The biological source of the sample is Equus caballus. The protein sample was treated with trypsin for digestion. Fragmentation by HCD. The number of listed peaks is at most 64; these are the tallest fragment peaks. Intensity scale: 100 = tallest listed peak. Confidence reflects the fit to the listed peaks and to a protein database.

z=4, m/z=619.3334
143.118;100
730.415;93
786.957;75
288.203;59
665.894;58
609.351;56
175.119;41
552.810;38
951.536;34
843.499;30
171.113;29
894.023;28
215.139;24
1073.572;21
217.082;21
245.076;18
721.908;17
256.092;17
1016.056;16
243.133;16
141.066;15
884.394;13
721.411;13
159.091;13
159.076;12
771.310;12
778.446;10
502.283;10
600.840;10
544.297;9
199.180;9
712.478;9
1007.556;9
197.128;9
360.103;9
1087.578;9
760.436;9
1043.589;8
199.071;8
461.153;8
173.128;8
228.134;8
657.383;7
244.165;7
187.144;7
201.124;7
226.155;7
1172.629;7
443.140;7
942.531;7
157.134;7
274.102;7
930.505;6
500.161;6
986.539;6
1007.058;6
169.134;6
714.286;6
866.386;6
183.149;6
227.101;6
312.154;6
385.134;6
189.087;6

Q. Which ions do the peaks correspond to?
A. internal GT-H2O 141.066; a(2) 143.118; internal GT 159.076; b(2) 171.113; y(1) 175.119; internal TL-CO 187.144; internal TS 189.087; internal TL-H2O 197.128; internal TD-H2O 199.071; internal TL 215.139; internal TD 217.082; b(3) 228.134; internal IE 243.133; internal DE 245.076; internal GTD-H2O 256.092; internal GTD 274.102; y(2) 288.203; internal DED 360.103; internal TDED 461.153; y(8)++ 502.283; y(9)-NH3++ 544.297; y(9)++ 552.810; y(10)-NH3++ 600.840; y(10)++ 609.351; y(11)-NH3++ 657.383; y(11)++ 665.894; y(12)-H2O++ 721.411; y(12)-NH3++ 721.908; y(12)++ 730.415; y(6) 760.436; b(8)-H2O 771.310; y(13)-NH3++ 778.446; y(13)++ 786.957; y(14)++ 843.499; b(9)-H2O 884.394; y(15)++ 894.023; y(16)-H2O++ 942.531; y(16)++ 951.536; y(8)-NH3 986.539; y(17)-H2O++ 1007.058; y(17)-H2O++ isotope 1007.556; y(17)++ 1016.056; y(18)++ 1073.572; y(9)-NH3 1087.578

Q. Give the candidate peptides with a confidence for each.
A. GLGTDEDTLIEILTSRTNKEIR, probability 0.99

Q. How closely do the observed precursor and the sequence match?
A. Calc. m/z 619.3329, error +0.8 ppm.

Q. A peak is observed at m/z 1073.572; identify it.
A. The m/z 1073.572 peak is y(18)++, meaning the last 18 residues (DEDTLIEILTSRTNKEIR), charge 2+.

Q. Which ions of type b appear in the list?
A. b2 and b3.

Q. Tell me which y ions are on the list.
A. y1, y2, y6, y8, y9, y10, y11, y12, y13, y14, y15, y16, y17 and y18.